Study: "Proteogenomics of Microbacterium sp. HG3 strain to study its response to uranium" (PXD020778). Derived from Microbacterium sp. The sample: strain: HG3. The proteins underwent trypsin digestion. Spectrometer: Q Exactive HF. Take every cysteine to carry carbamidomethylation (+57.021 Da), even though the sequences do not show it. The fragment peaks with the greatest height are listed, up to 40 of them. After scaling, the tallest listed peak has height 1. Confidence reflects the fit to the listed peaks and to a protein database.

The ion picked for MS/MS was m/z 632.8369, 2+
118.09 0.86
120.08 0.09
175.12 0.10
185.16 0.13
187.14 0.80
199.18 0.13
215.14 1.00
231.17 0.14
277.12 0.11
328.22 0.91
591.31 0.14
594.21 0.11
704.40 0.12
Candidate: TILIFEDSDLV (strong)
Modifications: none; Theoretical neutral mass: 1263.6598 Da; Precursor error: -0.5 ppm; Share of listed intensity explained: 84%; Bond coverage: 4 of 10
Explained peaks: 118.09 -> y1+ | 231.17 -> y2+ | 215.14 -> b2+ | 328.22 -> b3+ | 187.14 -> a2+ | 277.12 -> internal FE | 120.08 -> imm(F)